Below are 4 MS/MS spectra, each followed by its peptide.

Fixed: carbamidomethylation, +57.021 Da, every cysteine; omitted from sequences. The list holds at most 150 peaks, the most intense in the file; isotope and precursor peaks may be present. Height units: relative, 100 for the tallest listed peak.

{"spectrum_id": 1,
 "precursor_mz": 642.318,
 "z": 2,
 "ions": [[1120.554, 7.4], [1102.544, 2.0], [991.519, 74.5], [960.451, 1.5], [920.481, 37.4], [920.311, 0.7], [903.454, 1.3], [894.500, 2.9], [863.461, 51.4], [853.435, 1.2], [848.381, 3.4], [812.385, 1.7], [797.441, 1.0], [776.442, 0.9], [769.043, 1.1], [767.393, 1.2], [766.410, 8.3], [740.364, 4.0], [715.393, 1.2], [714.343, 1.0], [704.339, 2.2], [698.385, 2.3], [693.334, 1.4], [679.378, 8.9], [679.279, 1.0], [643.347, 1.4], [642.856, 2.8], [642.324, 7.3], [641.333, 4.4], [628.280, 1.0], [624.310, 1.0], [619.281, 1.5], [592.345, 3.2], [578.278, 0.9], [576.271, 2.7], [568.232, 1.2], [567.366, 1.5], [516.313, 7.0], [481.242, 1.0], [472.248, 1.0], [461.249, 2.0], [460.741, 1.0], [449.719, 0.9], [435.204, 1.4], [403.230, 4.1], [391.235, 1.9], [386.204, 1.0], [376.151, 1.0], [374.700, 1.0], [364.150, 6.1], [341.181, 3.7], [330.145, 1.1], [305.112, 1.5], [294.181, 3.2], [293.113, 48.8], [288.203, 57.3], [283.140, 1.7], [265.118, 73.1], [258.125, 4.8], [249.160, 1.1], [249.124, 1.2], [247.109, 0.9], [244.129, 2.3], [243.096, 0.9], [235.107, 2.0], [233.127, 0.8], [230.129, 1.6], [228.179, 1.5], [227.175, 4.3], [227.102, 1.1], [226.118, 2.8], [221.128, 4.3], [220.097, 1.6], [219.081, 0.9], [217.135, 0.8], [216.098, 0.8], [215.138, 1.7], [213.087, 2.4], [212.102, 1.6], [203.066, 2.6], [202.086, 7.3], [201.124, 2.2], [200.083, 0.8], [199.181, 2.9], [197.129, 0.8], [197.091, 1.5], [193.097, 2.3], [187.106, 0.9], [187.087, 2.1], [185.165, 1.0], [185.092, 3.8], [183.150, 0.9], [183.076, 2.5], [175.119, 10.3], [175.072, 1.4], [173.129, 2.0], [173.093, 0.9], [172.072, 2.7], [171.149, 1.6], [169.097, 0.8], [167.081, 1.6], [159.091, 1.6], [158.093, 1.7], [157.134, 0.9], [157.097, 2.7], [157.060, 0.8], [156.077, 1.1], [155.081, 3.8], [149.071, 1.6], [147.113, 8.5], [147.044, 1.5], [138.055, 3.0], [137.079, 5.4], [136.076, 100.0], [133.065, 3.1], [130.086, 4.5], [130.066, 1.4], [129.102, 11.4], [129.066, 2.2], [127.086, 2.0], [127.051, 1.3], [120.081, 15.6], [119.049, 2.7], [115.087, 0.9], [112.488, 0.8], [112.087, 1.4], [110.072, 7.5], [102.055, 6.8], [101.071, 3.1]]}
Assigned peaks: 175.119 = y1 +R, 288.203 = y2 +L, 403.230 = y3 +D, 516.313 = y4 +I, 679.378 = y5 +Y, 766.410 = y6 +S, 863.461 = y7 +P, 920.481 = y8 +G, 460.741 = y8++, 991.519 = y9 +A, 1120.554 = y10 +E, 293.113 = b2 +YE, 364.150 = b3 +A, 158.093 = y1-NH3, 386.204 = y3-NH3, 374.700 = y6-H2O++, 903.454 = y8-NH3, 1102.544 = y10-H2O, 265.118 = a2, 101.071 = internal AG-CO, 127.086 = internal GP-CO, 129.066 = internal AG, 155.081 = internal GP, 157.097 = internal PS-CO, 167.081 = internal PS-H2O, 185.092 = internal PS, 226.118 = internal AGP, 102.055 = immonium E, 112.087 = immonium R-NH3, 136.076 = immonium Y, 137.079 = immonium Y isotope
Ranking:
* YEAGPSYIDLR	99%
Intensity explained: 71% | Cleavages seen: 10 of 10 | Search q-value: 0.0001 | Protein: Titin isoform X1 (ttn.1, A0AC58GHJ4) | Position in protein: 26512-26522 | Taxon: Danio rerio | Order taken from the database: none

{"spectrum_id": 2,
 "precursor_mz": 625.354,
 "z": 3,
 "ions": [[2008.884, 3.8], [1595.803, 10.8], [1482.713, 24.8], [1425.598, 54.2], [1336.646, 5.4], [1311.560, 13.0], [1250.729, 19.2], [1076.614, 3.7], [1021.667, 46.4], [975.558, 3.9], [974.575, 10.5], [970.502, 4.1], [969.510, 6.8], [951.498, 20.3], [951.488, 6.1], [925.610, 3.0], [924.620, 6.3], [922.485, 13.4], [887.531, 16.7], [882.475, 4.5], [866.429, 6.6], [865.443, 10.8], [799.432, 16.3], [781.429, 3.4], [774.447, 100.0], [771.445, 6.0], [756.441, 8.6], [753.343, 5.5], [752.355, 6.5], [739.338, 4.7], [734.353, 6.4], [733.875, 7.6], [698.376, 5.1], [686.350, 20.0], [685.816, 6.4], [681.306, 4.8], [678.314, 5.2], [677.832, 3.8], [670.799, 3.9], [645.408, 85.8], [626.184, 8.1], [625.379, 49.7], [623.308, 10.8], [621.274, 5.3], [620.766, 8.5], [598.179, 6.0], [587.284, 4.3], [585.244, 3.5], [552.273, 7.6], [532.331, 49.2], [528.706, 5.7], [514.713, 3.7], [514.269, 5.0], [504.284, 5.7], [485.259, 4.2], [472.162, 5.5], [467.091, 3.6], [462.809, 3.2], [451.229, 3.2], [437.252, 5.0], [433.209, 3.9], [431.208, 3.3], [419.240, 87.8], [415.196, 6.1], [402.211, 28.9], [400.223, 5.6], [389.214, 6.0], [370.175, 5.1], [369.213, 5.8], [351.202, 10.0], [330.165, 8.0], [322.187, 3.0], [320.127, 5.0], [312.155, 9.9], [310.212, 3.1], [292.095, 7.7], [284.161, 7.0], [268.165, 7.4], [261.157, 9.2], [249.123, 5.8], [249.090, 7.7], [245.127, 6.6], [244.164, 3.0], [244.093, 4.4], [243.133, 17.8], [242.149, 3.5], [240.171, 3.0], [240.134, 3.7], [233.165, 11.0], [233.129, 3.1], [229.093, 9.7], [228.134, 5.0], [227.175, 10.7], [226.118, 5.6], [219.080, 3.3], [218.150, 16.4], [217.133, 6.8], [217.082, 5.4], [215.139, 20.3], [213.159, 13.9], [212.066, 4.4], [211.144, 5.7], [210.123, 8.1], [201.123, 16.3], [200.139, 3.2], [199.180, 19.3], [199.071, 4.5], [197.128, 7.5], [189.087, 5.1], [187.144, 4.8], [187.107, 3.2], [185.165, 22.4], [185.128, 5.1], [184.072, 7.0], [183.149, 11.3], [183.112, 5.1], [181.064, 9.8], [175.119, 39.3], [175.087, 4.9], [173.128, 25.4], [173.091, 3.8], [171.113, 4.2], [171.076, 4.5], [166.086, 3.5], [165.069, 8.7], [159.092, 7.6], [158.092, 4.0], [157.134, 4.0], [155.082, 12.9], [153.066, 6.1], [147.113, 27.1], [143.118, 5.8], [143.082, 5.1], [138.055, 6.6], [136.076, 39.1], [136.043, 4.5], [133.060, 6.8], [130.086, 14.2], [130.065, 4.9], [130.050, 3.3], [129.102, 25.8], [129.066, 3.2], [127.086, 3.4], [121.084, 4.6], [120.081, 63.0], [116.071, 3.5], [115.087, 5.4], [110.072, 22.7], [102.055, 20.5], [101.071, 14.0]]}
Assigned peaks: 175.119 = y1 +R, 322.187 = y2 +F, 419.240 = y3 +P, 210.123 = y3++, 532.331 = y4 +I, 645.408 = y5 +I, 774.447 = y6 +E, 887.531 = y7 +L, 974.575 = y8 +S, 213.159 = b2 +VL, 686.350 = b7, 799.432 = b8 +L, 158.092 = y1-NH3, 402.211 = y3-NH3, 756.441 = y6-H2O, 514.269 = b5-H2O, 781.429 = b8-H2O, 882.475 = b9-H2O, 969.510 = b10-H2O, 185.165 = a2, 771.445 = a8, 226.118 = internal APG, 268.165 = internal PGL, 312.155 = internal SLE-H2O, 320.127 = internal TM[Oxidation]A, 330.165 = internal SLE, 369.213 = internal PGLT, 433.209 = internal LTM[Oxidation]A, 102.055 = immonium E, 120.081 = immonium F, 121.084 = immonium F isotope
Ranking:
* VLTM[Oxidation]APGLTSLEIIPFR	99%
Intensity explained: 39% | Cleavages seen: 11 of 16 | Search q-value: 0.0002 | Protein: Bifunctional 3'-phosphoadenosine 5'-phosphosulfate synthase 2b isoform X1 (papss2b, A0AC58GWC4) | Position in protein: 534-550 | Taxon: Danio rerio | Order taken from the database: V1-L2, T3-G7

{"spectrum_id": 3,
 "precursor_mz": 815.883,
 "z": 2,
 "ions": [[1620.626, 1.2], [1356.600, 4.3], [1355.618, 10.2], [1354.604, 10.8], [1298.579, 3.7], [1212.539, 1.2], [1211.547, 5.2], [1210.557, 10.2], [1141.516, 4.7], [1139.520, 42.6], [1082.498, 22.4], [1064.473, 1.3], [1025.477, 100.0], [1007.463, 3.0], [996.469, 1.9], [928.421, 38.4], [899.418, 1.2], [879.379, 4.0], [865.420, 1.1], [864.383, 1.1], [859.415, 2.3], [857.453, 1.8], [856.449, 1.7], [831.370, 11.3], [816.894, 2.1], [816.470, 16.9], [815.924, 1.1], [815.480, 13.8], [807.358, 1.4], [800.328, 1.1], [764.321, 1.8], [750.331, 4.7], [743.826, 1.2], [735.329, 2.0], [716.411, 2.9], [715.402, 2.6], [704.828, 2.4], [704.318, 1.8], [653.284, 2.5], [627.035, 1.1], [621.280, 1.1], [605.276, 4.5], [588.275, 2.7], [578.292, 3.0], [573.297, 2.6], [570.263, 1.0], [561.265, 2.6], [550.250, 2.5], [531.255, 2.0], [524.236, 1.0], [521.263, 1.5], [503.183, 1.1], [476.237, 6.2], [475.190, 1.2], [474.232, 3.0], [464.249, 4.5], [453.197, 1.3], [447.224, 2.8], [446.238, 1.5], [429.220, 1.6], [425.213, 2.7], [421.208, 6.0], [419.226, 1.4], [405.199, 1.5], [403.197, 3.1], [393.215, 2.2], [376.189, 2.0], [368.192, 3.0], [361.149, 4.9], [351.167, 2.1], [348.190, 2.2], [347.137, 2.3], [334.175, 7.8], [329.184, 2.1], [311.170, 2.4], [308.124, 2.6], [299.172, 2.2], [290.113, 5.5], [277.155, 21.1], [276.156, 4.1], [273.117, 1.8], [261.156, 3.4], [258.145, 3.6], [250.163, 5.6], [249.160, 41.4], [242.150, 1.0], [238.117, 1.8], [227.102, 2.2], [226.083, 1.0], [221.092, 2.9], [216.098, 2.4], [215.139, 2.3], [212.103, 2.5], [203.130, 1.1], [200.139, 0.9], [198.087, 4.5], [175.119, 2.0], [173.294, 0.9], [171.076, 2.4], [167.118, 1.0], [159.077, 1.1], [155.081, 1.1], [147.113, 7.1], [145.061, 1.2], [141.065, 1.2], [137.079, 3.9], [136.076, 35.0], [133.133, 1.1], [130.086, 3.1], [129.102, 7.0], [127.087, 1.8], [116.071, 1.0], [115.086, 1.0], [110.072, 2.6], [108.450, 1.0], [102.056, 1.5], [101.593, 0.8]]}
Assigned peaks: 147.113 = y1 +K, 276.156 = y2 +E, 405.199 = y3 +E, 476.237 = y4 +A, 605.276 = y5 +E, 831.370 = y7 +PE, 928.421 = y8 +P, 1025.477 = y9 +P, 1082.498 = y10 +G, 1139.520 = y11 +G, 570.263 = y11++, 1210.557 = y12 +A, 1354.604 = y14 +GS, 277.155 = b2 +LY, 334.175 = b3 +G, 421.208 = b4 +S, 129.102 = y1-H2O, 130.086 = y1-NH3, 258.145 = y2-H2O, 1007.463 = y9-H2O, 561.265 = y11-H2O++, 750.331 = y15-H2O++, 403.197 = b4-H2O, 474.232 = b5-H2O, 531.255 = b6-H2O, 588.275 = b7-H2O, 249.160 = a2, 393.215 = a4, 127.087 = internal GP-CO, 141.065 = internal SA-H2O, 145.061 = internal GS, 155.081 = internal GP, 159.077 = internal SA, 198.087 = internal GSA-H2O, 212.103 = internal GGP, 216.098 = internal GSA, 221.092 = internal YG, 227.102 = internal PE, 273.117 = internal GSAG, 290.113 = internal YGS-H2O, 308.124 = internal YGS, 453.197 = internal PPEE, 524.236 = internal PPEEA, 550.250 = internal PPPEE, 102.056 = immonium E, 136.076 = immonium Y, 137.079 = immonium Y isotope, 250.163 = a2 isotope, 1355.618 = y14 isotope
Ranking:
* LYGSAGGPPPEEAEEK	99%
Intensity explained: 74% | Cleavages seen: 13 of 15 | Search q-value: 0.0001 | Protein: Endoplasmic reticulum chaperone BIP (hspa5, Q7SZD3) | Position in protein: 632-647 | Taxon: Danio rerio | Order taken from the database: L1-Y2, P10-E11

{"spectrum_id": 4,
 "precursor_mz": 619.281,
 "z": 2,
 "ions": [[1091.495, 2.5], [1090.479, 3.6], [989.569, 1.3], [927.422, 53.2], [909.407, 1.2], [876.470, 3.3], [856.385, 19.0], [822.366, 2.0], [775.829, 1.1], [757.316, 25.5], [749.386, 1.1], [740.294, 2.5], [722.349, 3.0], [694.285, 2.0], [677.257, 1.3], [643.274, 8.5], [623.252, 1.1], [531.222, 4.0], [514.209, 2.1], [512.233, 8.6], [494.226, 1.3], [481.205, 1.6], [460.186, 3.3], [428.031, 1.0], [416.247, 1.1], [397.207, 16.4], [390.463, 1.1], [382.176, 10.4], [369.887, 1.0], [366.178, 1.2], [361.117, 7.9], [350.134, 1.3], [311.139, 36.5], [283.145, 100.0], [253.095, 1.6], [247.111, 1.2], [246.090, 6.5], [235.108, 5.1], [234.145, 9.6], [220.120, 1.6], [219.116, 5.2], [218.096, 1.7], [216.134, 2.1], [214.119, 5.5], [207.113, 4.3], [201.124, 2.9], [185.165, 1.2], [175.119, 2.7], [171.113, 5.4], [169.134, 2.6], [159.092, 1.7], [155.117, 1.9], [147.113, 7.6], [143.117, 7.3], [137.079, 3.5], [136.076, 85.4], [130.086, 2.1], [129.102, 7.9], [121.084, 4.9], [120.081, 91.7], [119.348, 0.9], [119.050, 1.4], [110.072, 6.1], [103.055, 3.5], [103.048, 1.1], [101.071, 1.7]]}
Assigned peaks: 147.113 = y1 +K, 234.145 = y2 +S, 397.207 = y3 +Y, 512.233 = y4 +D, 643.274 = y5 +M, 757.316 = y6 +N, 856.385 = y7 +V, 927.422 = y8 +A, 1090.479 = y9 +Y, 311.139 = b2 +FY, 382.176 = b3 +A, 129.102 = y1-H2O, 130.086 = y1-NH3, 216.134 = y2-H2O, 494.226 = y4-H2O, 740.294 = y6-NH3, 909.407 = y8-H2O, 283.145 = a2, 143.117 = internal AV-CO, 171.113 = internal AV, 207.113 = internal YA-CO, 214.119 = internal VN, 218.096 = internal NM-CO, 235.108 = internal YA, 246.090 = internal NM, 361.117 = internal NMD, 460.186 = internal VNMD, 120.081 = immonium F, 136.076 = immonium Y, 121.084 = immonium F isotope, 137.079 = immonium Y isotope
Ranking:
* FYAVNMDYSK	99%
Intensity explained: 89% | Cleavages seen: 9 of 9 | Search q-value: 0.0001 | Protein: Cytochrome c oxidase subunit NDUFA4 (ndufa4a, Q7ZTT8) | Position in protein: 65-74 | Taxon: Danio rerio | Order taken from the database: none

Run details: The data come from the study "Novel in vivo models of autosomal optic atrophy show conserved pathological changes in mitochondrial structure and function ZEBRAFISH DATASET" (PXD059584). Taxonomy: Danio rerio. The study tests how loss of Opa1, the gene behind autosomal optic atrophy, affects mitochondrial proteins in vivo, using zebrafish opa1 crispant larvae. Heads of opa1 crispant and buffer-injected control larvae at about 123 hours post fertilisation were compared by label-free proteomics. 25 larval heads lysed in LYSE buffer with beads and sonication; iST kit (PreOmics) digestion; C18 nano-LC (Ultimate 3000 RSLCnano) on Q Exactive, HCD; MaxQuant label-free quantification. Protease used: trypsin. The mass spectrometer used for acquisition was Q Exactive. Charge deconvolution was applied to those fragments whose charge was readable.